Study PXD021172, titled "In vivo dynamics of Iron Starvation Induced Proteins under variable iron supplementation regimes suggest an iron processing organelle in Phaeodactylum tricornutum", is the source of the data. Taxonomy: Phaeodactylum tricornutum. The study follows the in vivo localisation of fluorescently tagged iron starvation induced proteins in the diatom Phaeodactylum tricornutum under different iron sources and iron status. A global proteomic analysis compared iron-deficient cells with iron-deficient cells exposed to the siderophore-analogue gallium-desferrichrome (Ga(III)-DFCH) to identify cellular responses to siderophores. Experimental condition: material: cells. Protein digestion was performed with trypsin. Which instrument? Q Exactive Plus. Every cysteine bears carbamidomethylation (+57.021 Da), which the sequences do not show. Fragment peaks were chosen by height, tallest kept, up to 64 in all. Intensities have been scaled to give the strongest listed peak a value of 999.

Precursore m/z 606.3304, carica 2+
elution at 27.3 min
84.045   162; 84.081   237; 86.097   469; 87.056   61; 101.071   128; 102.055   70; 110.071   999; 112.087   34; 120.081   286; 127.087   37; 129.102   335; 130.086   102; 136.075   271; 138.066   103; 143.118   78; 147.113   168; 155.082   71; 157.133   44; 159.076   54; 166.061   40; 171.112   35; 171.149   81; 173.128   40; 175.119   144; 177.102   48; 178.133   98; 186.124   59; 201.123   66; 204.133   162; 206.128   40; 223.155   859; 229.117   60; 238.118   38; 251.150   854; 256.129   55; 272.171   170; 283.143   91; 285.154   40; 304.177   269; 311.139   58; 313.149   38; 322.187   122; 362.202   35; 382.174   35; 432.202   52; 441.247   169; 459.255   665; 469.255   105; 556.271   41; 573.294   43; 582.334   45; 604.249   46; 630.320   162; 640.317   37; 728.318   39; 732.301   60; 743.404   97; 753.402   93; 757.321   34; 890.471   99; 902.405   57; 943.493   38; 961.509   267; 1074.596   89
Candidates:
  HLAFIGNPGTGK [99%]
Modifications: none; Molecular formula: C55H86N16O15; Precursor error: +0.3 ppm; Intensity explained: 78%; Bond coverage: 10 of 11; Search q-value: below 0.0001; Protein match: AAA+ ATPase domain-containing protein (PTTT1_LOCUS62, A0A8J9X0E9); Neutral mass: 1210.646 Da; Order taken from the database: G9-T10
Identified fragments: 84.081 (imm K-NH3); 86.097 (imm L/I); 87.056 (imm N); 110.071 (imm H); 120.081 (imm F); 127.087 (int PG-CO); 129.102 (y1-H2O); 130.086 (y1-NH3); 143.118 (int IG-CO); 147.113 (y1); 155.082 (int PG); 159.076 (int GT); 171.112 (int IG); 186.124 (y2-H2O); 204.133 (y2); 223.155 (a2); 238.118 (int PGT-H2O); 251.150 (b2); 256.129 (int PGT); 285.154 (int IGN); 304.177 (b3-H2O); 313.149 (int PGTG); 322.187 (b3); 362.202 (y4); 441.247 (y5-H2O); 459.255 (y5); 469.255 (b4); 556.271 (y6-NH3); 573.294 (y6); 582.334 (b5); 630.320 (y7); 743.404 (y8); 753.402 (b7); 890.471 (y9); 943.493 (y10-H2O); 961.509 (y10); 1074.596 (y11)